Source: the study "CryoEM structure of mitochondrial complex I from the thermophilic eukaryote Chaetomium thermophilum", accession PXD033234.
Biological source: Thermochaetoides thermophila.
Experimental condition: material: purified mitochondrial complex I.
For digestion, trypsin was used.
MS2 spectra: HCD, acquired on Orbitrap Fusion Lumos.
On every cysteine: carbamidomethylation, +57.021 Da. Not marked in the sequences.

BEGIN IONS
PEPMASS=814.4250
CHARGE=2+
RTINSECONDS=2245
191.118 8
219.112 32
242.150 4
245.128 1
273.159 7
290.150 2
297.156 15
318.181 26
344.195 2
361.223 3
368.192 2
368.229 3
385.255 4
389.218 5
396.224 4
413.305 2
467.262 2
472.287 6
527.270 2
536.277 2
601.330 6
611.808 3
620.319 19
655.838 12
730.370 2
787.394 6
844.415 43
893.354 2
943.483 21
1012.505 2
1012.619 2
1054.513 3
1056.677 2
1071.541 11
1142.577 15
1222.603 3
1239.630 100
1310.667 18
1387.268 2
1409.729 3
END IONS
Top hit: FAVAPAQVGGEESPLR (confidence 0.99)
Elemental formula: C72H114N20O23
Precursor mass error: -0.7 ppm
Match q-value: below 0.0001
Source protein: Putative rab guanyl-nucleotide exchange factor (CTHT_0000130, G0RXR6)
Position in protein: 1163-1178
Protein's organism: Chaetomium thermophilum
Precursor neutral mass: 1626.835 Da
Ion assignments: y3 at 385.255; y4 at 472.287; y5 at 601.330; y6 at 730.370; y7 at 787.394; y8 at 844.415; y9 at 943.483; y10 at 1071.541; y10++ at 536.277; y11 at 1142.577; y12 at 1239.630; y12++ at 620.319; y13 at 1310.667; y13++ at 655.838; y14 at 1409.729; b2 at 219.112; b3 at 318.181; b4 at 389.218; y3-NH3 at 368.229; y10-NH3 at 1054.513; y10-H2O++ at 527.270; y12-NH3 at 1222.603; y12-NH3++ at 611.808; a2 at 191.118; a4 at 361.223; internal AVA at 242.150; internal PAQ at 297.156; internal APAQ at 368.192; internal PAQV at 396.224